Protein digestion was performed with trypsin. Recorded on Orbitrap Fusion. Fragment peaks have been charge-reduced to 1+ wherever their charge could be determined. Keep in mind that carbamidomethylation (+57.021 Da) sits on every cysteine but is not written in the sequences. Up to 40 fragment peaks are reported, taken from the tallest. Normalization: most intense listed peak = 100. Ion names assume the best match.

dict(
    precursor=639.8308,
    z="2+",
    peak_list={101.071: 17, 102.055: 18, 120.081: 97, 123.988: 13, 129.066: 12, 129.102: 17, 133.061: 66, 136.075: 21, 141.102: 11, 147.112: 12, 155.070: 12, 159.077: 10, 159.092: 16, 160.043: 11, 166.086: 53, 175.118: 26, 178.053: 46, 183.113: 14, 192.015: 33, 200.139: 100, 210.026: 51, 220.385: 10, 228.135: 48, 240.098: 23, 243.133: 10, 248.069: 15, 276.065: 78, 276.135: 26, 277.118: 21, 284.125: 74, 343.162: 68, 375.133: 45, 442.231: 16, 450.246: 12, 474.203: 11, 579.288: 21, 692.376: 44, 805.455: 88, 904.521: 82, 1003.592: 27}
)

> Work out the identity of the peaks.
175.118 y1; 450.246 y3; 579.288 y4; 692.376 y5; 805.455 y6; 904.521 y7; 1003.592 y8; 276.065 b2; 375.133 b3; 474.203 b4; 248.069 a2; 101.071 imm(Q); 102.055 imm(E); 120.081 imm(F)

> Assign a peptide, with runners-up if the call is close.
DCVVLIEQFR, high, 99%

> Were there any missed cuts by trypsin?
No site was missed.

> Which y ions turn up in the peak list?
y1, y3, y4, y5, y6, y7 and y8.

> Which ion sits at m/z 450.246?
The identity of the m/z 450.246 peak is y3: the last 3 residues (QFR), charge 1+.